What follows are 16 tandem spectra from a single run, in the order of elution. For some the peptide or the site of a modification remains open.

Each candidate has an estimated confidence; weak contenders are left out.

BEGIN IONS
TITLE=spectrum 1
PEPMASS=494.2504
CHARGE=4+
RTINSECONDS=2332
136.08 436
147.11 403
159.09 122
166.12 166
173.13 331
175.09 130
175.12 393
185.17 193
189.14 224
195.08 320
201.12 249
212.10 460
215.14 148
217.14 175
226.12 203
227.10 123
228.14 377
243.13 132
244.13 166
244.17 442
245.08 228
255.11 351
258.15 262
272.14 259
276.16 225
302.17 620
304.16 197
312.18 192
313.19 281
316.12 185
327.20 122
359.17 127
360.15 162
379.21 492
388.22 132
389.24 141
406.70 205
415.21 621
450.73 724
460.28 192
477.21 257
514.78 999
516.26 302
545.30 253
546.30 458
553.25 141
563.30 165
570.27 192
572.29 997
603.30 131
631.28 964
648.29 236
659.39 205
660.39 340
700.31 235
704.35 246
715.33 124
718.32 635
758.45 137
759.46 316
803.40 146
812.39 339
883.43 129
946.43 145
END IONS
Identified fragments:
internal-SI-28	173.13
y(1)	175.12
internal-SI	201.12
internal-PE	227.10
internal-DK	244.13
b(2)-17	255.11
b(2)	272.14
y(4)^2	302.17
y(2)	304.16
internal-PFD	360.15
y(6)-17^2	406.70
y(6)^2	415.21
y(7)^2	450.73
y(8)^2	514.78
b(4)	516.26
y(9)^2	572.29
b(5)	631.28
b(6)-18	700.31
y(5)-17	715.33
b(6)	718.32
y(13)^2	803.40
y(6)-17	812.39
y(7)-17	883.43
b(8)	946.43
Plausible peptides:
1. DRPFDSIDKAPEER(me)ER (prob. 55%)
2. DRPFDSIDKAPEE(me)RER (prob. 20%)
3. DRPFDSIDKAPE(me)ERER (prob. 10%)
The doubt is over which residue is modified.

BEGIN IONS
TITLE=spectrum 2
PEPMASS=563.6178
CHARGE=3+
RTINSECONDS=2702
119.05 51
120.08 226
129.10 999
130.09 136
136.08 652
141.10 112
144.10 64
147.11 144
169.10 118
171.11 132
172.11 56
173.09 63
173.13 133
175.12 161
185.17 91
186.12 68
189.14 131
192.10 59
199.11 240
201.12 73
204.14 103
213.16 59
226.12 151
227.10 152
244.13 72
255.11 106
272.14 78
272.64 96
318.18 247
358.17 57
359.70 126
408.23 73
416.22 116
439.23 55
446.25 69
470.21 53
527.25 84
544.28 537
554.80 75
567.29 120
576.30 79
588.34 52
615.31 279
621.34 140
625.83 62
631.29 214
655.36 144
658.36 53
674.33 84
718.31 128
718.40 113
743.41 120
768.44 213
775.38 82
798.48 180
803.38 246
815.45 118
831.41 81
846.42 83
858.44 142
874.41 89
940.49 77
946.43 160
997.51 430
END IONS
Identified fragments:
imm. F	120.08
y(1)-17	172.11
y(1)	189.14
b(2)-17	255.11
b(2)	272.14
y(4)^2	272.64
y(2)	318.18
y(4)-17	527.25
y(4)	544.28
y(5)	615.31
b(5)	631.29
b(6)	718.31
y(6)	743.41
b(7)	831.41
y(7)	858.44
b(8)	946.43
Plausible peptides:
1. DRPFDSIDKAPEER(me) (prob. 45%)
2. DRPFDSIDKAPEE(me)R (prob. 40%)
The doubt is over which residue is modified.

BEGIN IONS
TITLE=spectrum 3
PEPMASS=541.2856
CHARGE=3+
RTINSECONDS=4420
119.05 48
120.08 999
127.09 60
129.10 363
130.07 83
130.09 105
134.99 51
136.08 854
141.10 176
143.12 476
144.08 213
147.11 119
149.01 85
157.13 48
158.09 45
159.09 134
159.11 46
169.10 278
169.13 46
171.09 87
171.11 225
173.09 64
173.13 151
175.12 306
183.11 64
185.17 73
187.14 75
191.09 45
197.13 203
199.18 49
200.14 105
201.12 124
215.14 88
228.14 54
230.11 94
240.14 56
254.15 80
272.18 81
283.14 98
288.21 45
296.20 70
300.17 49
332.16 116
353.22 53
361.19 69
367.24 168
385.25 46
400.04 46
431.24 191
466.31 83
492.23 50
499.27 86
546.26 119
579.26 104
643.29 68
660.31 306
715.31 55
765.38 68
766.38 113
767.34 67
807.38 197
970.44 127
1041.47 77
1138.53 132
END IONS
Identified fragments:
imm. F	120.08
imm. Y	136.08
internal-PA-28	141.10
a(2)	143.12
internal-PA	169.10
internal-VP-28	169.13
b(2)	171.11
internal-TV-28	173.13
internal-TV-18	183.11
internal-IT-28	187.14
internal-VP	197.13
internal-TV	201.12
internal-IT	215.14
y(2)-17	300.17
internal-PAY	332.16
b(4)-18	367.24
b(4)	385.25
y(3)	431.24
b(5)-18	466.31
y(4)	546.26
y(5)-17	643.29
y(5)	660.31
y(6)	807.38
y(7)	970.44
y(8)	1041.47
y(9)	1138.53
Plausible peptides:
1. AVITVPAYFNDNQR(me) (prob. 15%)
2. AVITVPAYFND(me)NQR (prob. 10%)
The doubt is over which residue is modified.

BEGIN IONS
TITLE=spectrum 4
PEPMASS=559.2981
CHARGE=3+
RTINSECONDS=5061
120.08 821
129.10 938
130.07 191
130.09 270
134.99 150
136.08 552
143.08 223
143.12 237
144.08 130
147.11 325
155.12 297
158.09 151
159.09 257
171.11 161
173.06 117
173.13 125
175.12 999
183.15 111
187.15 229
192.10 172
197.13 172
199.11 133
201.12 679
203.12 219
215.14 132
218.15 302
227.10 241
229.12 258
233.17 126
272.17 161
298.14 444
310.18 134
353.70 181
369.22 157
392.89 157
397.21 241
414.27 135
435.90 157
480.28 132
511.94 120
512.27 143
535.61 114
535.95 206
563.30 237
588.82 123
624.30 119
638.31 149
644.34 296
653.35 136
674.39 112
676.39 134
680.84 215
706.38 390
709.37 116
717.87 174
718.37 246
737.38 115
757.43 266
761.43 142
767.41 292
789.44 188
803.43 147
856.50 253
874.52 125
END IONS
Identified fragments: none made
Plausible peptides: unknown

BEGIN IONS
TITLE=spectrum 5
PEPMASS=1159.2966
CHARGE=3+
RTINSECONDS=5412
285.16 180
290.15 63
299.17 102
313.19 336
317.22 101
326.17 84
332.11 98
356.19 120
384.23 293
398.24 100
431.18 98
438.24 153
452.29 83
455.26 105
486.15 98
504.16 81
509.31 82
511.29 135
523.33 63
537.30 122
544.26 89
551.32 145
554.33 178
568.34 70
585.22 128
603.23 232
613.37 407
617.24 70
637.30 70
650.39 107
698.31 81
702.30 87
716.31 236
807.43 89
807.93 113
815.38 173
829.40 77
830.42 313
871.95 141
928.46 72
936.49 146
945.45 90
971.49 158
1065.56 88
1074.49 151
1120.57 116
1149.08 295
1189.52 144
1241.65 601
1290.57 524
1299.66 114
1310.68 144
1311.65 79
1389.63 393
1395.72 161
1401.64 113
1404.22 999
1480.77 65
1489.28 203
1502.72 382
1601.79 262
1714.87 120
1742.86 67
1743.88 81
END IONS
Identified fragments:
internal-VNA	285.16
internal-NAL	299.17
b(3)	313.19
internal-PID	326.17
internal-NALG	356.19
b(4)	384.23
internal-VNAL	398.24
internal-PIDGK	511.29
b(6)-17	537.30
b(6)	554.33
b(7)-17	650.39
y(14)^2	807.43
y(14)^2 isotope	807.93
y(15)^2	871.95
y(9)	971.49
y(20)^2	1120.57
y(21)^2	1149.08
y(23)^2	1241.65
y(12)	1310.68
y(26)-17^2	1395.72
y(26)^2	1404.22
y(28)-17^2	1480.77
y(28)^2	1489.28
Plausible peptides:
1. VVNALGLPIDGKGPIATDEFRPIEGNSPNVVER isolated at M+2 (prob. 90%)
Backbone bonds with an ion: 12 of 32

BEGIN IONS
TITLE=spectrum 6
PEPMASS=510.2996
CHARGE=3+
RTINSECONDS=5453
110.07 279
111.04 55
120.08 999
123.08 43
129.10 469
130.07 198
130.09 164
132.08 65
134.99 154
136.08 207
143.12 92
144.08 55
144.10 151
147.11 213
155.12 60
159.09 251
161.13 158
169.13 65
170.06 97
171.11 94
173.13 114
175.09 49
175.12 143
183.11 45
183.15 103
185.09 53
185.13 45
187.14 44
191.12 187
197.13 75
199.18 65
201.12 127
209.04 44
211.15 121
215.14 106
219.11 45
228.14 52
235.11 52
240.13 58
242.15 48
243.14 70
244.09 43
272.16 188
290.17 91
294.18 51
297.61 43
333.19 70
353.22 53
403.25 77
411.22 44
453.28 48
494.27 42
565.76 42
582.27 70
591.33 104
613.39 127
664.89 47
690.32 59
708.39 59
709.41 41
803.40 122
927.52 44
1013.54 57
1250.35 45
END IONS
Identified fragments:
y(1)-18	129.10
y(1)-17	130.09
y(1)	147.11
a(2)	173.13
b(2)-18	183.11
b(2)	201.12
y(2)-18	272.16
y(2)	290.17
y(3)	403.25
y(5)	613.39
y(11)^2	664.89
b(6)	690.32
y(12)^2	708.39
b(7)	803.40
b(9)	1013.54
Plausible peptides:
1. ISSMRDLLPLLE(me)K (prob. 90%)
Backbone bonds with an ion: 9 of 12

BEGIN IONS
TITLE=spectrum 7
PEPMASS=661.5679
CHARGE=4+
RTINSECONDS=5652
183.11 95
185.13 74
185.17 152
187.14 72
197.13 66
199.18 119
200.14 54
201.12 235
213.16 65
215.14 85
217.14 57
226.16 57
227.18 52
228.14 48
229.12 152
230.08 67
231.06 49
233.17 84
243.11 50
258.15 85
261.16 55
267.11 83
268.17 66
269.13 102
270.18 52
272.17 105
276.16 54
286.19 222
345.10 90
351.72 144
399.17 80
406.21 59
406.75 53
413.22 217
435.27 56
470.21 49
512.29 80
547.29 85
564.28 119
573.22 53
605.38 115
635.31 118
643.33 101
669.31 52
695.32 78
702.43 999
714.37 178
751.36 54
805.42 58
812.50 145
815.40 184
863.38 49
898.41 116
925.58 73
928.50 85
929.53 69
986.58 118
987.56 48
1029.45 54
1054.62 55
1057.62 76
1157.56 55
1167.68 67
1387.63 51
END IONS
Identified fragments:
internal-DGG	230.08
y(2)-18	258.15
y(2)	276.16
internal-DDGG	345.10
internal-PWD	399.17
y(3)	413.22
internal-PWDA	470.21
y(4)	512.29
y(5)	643.33
b(6)-18	695.32
y(6)	714.37
y(7)	815.40
b(8)	898.41
y(8)	928.50
b(9)	1029.45
y(11)	1157.56
y(13)	1387.63
Plausible peptides:
1. EGKPWDANMLLDDGGDLTAMVHEK isolated at M+1 (prob. 90%)
Backbone bonds with an ion: 11 of 23

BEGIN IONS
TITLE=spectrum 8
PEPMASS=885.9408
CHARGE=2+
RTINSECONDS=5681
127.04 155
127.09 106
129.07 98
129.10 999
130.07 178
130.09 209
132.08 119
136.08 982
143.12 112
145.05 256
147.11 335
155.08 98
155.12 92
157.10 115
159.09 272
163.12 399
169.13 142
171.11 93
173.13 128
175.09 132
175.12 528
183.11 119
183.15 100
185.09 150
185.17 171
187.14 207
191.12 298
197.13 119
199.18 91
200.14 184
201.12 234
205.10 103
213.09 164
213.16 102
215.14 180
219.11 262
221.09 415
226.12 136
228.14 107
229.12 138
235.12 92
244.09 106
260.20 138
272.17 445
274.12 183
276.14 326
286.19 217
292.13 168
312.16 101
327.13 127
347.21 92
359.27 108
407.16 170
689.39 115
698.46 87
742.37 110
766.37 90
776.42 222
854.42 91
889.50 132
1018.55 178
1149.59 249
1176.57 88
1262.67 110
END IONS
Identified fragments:
y(1)-18	129.10
y(1)-17	130.09
imm. Y	136.08
y(1)	147.11
b(2)	221.09
internal-GAD	244.09
b(3)-18	274.12
b(3)	292.13
y(3)	359.27
b(4)	407.16
y(7)	689.39
y(8)	776.42
y(9)	889.50
y(10)	1018.55
y(11)	1149.59
y(12)	1262.67
Plausible peptides:
1. YGADTLMELSTGGDLVK isolated at M+1 (prob. 99%)
Backbone bonds with an ion: 11 of 16

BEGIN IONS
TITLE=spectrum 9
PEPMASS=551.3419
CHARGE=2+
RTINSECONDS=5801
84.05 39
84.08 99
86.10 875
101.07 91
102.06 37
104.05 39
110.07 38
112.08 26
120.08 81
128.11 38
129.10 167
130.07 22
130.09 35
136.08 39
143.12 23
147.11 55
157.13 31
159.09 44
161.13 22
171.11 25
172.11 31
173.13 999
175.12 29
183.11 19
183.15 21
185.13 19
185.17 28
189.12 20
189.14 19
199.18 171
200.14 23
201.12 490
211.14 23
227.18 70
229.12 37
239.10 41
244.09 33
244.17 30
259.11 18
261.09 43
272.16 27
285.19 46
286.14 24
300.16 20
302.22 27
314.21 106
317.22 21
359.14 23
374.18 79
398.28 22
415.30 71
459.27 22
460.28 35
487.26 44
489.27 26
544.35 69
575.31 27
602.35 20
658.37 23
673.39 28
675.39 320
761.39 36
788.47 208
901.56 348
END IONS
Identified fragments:
imm. E-18	84.05
imm. L/I	86.10
imm. E	102.06
imm. M	104.05
y(1)-17	172.11
a(2)	173.13
b(2)-18	183.11
internal-LI-28	199.18
b(2)	201.12
internal-LI	227.18
internal-ME	261.09
y(2)-17	285.19
y(2)	302.22
b(3)	314.21
internal-IME	374.18
y(3)-17	398.28
y(3)	415.30
internal-LIME	487.26
y(4)	544.35
y(5)-17	658.37
y(5)	675.39
y(6)	788.47
y(7)	901.56
Plausible peptides:
1. TVLIMELIR(me) (prob. 90%)
Backbone bonds with an ion: 6 of 8

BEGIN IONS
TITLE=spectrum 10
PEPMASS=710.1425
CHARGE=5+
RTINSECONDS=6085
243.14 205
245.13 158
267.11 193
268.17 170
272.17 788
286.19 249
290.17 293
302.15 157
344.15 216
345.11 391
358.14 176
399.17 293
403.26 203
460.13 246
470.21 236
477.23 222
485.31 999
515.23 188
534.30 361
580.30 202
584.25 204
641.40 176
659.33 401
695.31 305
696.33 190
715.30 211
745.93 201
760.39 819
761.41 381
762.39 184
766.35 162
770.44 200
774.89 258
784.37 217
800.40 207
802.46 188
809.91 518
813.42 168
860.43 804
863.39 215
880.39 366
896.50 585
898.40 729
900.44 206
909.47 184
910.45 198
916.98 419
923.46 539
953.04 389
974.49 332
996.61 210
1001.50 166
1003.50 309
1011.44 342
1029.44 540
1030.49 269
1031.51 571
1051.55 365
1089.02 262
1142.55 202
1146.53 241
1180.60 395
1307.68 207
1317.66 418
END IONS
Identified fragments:
internal-ML	245.13
internal-HE	267.11
y(2)	290.17
internal-AMV	302.15
internal-LDD	344.15
internal-DDGG	345.11
internal-PEM	358.14
internal-PWD	399.17
y(3)	403.26
internal-PWDA	470.21
b(9)^2	515.23
y(4)	534.30
internal-PWDAN	584.25
y(10)^2	659.33
b(6)-18	695.31
internal-PWDANM	715.30
y(6)	760.39
b(7)-18	766.35
b(7)	784.37
y(13)^2	809.91
y(14)^2	860.43
b(8)-18	880.39
b(8)	898.40
y(15)^2	916.98
y(7)	923.46
y(16)^2	974.49
b(9)-18	1011.44
b(9)	1029.44
y(18)^2	1031.51
y(8)	1051.55
y(19)^2	1089.02
b(10)	1142.55
y(20)^2	1146.53
y(9)	1180.60
y(10)	1317.66
Plausible peptides:
1. EGKPWDANMLLDDGGDLTAMVHEKYPEMLE(me)K (prob. 85%)
Backbone bonds with an ion: 19 of 30

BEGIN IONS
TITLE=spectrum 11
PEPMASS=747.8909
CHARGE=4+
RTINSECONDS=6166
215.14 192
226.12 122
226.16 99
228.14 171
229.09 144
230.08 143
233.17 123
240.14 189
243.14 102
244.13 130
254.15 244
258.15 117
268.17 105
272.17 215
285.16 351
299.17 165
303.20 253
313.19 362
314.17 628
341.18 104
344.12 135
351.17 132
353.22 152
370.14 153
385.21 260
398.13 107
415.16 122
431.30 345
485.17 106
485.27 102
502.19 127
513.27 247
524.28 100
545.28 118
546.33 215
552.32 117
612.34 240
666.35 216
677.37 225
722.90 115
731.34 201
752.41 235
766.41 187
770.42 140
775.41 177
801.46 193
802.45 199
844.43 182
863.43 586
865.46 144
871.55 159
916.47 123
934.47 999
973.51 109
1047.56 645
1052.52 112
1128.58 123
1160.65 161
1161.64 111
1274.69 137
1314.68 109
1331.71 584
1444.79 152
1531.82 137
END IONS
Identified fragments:
internal-TI	215.14
internal-QV	228.14
internal-NN	229.09
internal-ND	230.08
internal-VGT-18	240.14
internal-EI	243.14
internal-DK	244.13
internal-VGT	258.15
internal-QVG	285.16
internal-AQV	299.17
y(3)	303.20
internal-IAQ	313.19
b(3)	314.17
internal-NND	344.12
b(4)	385.21
internal-ANND	415.16
y(4)	431.30
a(5)	485.27
b(5)	513.27
y(10)^2	524.28
y(5)	546.33
b(6)	612.34
y(13)^2	666.35
y(6)	677.37
y(14)^2	722.90
b(8)-18	752.41
y(15)^2	766.41
y(8)	863.43
y(18)^2	916.47
y(9)	934.47
y(10)	1047.56
y(21)^2	1052.52
y(11)	1160.65
y(12)	1274.69
y(13)-17	1314.68
y(13)	1331.71
y(14)	1444.79
y(15)	1531.82
Plausible peptides:
1. AEIAQVGTISANNDASIGNLLADAMDKVGK isolated at M+2 (prob. 99%)
Backbone bonds with an ion: 18 of 29

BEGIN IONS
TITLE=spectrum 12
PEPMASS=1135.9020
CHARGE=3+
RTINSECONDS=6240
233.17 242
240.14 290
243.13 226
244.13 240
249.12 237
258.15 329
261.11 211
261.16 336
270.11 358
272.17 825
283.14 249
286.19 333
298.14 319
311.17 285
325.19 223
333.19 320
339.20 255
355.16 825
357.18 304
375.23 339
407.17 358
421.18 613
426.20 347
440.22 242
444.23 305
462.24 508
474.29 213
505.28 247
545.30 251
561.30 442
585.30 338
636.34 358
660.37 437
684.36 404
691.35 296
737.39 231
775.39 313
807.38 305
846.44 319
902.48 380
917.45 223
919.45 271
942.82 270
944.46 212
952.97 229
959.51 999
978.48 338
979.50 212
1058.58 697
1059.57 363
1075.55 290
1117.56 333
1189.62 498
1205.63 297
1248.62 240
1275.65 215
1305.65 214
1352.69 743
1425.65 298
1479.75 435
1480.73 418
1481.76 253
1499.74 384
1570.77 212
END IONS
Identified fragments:
y(2)-18	258.15
internal-NLP	325.19
b(3)	333.19
internal-PEQ	355.16
internal-GGIE	357.18
y(3)	375.23
internal-PEQA	426.20
internal-DNLP	440.22
b(4)-18	444.23
b(4)	462.24
y(4)	474.29
b(5)	561.30
b(6)	660.37
b(8)	846.44
y(8)	902.48
b(16)^2	917.45
b(17)-17^2	944.46
b(17)^2	952.97
y(9)	959.51
y(10)	1058.58
y(11)	1189.62
y(12)	1352.69
b(13)	1479.75
y(13)-18	1481.76
y(13)	1499.74
y(14)	1570.77
Plausible peptides:
1. GFKEVVEGKYDNLPEQAFYMVGGIEEVVEK isolated at M+2 (prob. 99%)
Backbone bonds with an ion: 15 of 29

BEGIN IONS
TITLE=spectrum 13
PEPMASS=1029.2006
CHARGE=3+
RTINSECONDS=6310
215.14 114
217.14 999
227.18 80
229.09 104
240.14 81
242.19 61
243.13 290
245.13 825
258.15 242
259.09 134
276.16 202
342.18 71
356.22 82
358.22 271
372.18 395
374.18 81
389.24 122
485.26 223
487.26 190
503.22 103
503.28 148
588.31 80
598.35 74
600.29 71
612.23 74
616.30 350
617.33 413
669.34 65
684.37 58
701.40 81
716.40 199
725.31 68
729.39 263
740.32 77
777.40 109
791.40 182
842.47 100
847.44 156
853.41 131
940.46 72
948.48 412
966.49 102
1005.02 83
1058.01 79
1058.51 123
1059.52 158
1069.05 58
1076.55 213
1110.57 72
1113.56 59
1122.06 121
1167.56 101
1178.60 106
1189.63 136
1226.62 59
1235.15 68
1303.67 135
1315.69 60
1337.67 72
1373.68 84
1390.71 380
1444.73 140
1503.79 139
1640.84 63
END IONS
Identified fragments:
internal-LE-28	215.14
a(2)	217.14
internal-LL	227.18
internal-NN	229.09
internal-LK	242.19
internal-LE	243.13
b(2)	245.13
y(2)-18	258.15
internal-EE	259.09
y(2)	276.16
internal-NNI	342.18
internal-LLE	356.22
b(3)	358.22
internal-LEE	372.18
y(3)	389.24
internal-LLEE	485.26
b(4)	487.26
y(4)	503.28
a(5)	588.31
b(5)	616.30
y(5)	617.33
a(6)	701.40
y(6)	716.40
b(6)	729.39
b(13)^2	791.40
b(7)	842.47
y(7)	847.44
y(8)	948.48
b(17)^2	1005.02
y(18)^2	1058.01
y(18)^2 isotope	1058.51
y(9)-17	1059.52
b(18)^2	1069.05
y(9)	1076.55
b(19)-18^2	1110.57
y(19)^2	1122.06
y(20)^2	1178.60
y(10)	1189.63
y(21)-17^2	1226.62
y(21)^2	1235.15
y(11)	1303.67
b(11)	1315.69
y(12)-17	1373.68
y(12)	1390.71
b(12)	1444.73
y(13)	1503.79
y(14)	1640.84
Plausible peptides:
1. MLLEEILKSEEEHLSNLQTMVNNIEK isolated at M+1 (prob. 99%)
Backbone bonds with an ion: 21 of 25

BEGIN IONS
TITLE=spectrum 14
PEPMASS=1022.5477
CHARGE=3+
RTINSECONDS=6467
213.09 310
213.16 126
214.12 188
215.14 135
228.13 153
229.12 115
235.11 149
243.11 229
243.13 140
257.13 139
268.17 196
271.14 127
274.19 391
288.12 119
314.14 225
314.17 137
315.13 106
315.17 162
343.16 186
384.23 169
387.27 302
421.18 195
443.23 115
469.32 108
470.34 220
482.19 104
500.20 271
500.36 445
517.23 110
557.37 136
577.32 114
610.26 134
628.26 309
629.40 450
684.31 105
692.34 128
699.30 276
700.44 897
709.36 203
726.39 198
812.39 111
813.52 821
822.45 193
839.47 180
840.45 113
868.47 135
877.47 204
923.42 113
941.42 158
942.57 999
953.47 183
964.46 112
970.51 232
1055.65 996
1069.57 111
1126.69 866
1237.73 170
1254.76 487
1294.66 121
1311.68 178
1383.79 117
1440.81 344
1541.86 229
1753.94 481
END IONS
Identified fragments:
internal-PD	213.09
internal-LV	213.16
internal-VN	214.12
internal-LE-28	215.14
internal-NL	228.13
internal-DL	229.12
internal-NQ	243.11
internal-LE	243.13
internal-GVN	271.14
y(2)	274.19
internal-TGE	288.12
internal-PDT	314.14
internal-ALE	314.17
internal-GEQ	315.13
internal-LND	343.16
b(4)	384.23
y(3)	387.27
internal-PDTGE	500.20
y(4)	500.36
internal-PDTGEQ	628.26
y(5)	629.40
y(6)	700.44
b(7)-17	709.36
b(7)	726.39
y(7)	813.52
b(8)	839.47
y(16)-18^2	868.47
y(16)^2	877.47
y(8)	942.57
b(9)-17	953.47
b(9)	970.51
y(9)	1055.65
b(10)	1069.57
y(10)	1126.69
y(11)-17	1237.73
y(11)	1254.76
b(12)-17	1294.66
b(12)	1311.68
y(12)	1383.79
y(13)	1440.81
y(14)	1541.86
y(16)	1753.94
Plausible peptides:
1. LGVNLNDLMVNQPDTGEQALEIAELLVR isolated at M+1 (prob. 98%)
Backbone bonds with an ion: 19 of 27

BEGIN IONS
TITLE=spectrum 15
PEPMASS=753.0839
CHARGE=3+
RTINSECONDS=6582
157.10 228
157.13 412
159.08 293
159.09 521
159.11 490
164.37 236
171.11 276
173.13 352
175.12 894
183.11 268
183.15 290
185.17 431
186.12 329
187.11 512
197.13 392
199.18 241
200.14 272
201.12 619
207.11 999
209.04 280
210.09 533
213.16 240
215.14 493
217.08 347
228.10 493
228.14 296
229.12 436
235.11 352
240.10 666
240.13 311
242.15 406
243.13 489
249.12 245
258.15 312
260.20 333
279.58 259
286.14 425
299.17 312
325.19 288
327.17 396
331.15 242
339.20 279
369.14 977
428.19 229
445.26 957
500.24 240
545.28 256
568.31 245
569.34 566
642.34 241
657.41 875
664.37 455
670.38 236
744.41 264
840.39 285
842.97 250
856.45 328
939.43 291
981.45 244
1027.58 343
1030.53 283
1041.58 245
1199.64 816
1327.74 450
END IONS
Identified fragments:
b(2)	159.08
y(1)	175.12
b(3)-18	228.10
b(4)-18	327.17
y(6)	657.41
y(12)^2	664.37
y(9)	1027.58
y(11)	1199.64
y(12)	1327.74
Plausible peptides:
1. ASSVLDGLSVKGDEQIGVNIVR isolated at M+1 (prob. 90%)
Backbone bonds with an ion: 6 of 21

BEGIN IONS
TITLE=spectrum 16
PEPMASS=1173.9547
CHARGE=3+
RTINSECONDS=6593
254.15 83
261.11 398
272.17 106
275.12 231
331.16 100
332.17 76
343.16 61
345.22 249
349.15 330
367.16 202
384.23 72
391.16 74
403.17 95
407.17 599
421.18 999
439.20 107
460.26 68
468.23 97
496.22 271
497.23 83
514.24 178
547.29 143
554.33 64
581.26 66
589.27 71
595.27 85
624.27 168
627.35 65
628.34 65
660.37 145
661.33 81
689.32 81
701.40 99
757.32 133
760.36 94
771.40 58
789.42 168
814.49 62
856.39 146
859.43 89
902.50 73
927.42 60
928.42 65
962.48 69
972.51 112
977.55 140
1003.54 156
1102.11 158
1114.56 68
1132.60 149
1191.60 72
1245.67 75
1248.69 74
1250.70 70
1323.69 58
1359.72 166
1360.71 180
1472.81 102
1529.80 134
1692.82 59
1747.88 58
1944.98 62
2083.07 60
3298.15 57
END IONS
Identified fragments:
b(3)	332.17
y(3)	345.22
y(4)	460.26
y(5)	547.29
y(6)	660.37
a(6)	661.33
b(6)	689.32
b(7)	760.36
y(7)-18	771.40
y(7)	789.42
b(8)	859.43
y(8)	902.50
b(9)	972.51
y(9)	1003.54
y(10)-18	1114.56
y(10)	1132.60
y(11)	1245.67
y(12)	1359.72
y(13)	1472.81
y(14)	1529.80
Plausible peptides:
1. AM(ox)LEDIAVLTGGQAVFEDLGINLETLELSDLGR isolated at M+1 (prob. 85%)
Backbone bonds with an ion: 17 of 32

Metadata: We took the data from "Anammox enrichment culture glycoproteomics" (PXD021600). Organisms in this study: Candidatus Kuenenia stuttgartensis and Candidatus Brocadia sapporoensis. Sample conditions: material: enrichment culture biomass. Digestion: trypsin. Fragmentation by HCD; spectra measured on Q Exactive.